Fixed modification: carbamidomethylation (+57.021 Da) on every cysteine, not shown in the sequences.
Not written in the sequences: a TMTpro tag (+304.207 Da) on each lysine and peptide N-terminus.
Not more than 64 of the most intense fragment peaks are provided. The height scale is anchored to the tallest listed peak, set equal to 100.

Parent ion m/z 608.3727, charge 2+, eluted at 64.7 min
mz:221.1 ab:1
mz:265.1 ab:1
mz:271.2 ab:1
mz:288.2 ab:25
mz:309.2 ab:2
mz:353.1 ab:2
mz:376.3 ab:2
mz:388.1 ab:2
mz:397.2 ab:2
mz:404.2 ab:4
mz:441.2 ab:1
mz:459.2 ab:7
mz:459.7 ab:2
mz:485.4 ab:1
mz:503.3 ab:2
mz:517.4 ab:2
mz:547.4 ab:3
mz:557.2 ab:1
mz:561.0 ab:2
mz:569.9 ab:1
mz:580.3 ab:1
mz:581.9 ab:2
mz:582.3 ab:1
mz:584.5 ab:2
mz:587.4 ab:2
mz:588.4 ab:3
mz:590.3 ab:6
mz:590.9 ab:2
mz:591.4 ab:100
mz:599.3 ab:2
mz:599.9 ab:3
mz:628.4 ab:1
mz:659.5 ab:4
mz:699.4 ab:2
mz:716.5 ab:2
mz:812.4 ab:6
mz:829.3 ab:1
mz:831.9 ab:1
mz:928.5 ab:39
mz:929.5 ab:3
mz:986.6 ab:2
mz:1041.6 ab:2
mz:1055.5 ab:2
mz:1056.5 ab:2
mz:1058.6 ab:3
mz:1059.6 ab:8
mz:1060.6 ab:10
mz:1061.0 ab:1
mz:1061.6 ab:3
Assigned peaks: 288.2 (y2+ +LR), 812.4 (y8+), 404.2 (b1+ +V), 588.4 (b3+ +LA), 659.5 (b4+ +A), 716.5 (b5+ +G), 928.5 (b7+ +PD), 599.3 (prec-H2O++), 929.5 (b7+ isotope)
Best match: VLAAGPDLR - 99%
Modifications: only the fixed ones; Share of listed intensity explained: 31%; Backbone bonds with an ion: 5 of 8; Protein: O-methyltransferase (KY5_8024, A0A291QN97); Residues: 423-431; Organism: Streptomyces formicae; Residues the ladder does not order: L2-A3, P6-D7, L8-R9

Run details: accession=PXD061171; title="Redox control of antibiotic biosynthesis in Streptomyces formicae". The analysed material came from Streptomyces formicae. Sample details: material: whole-cell biomass; medium: SFM agar; time: 5 days growth. Protein cleavage by trypsin. Instrument = Orbitrap Eclipse; fragmentation = CID. Low-resolution MS/MS; allow 0.5 m/z on fragment masses.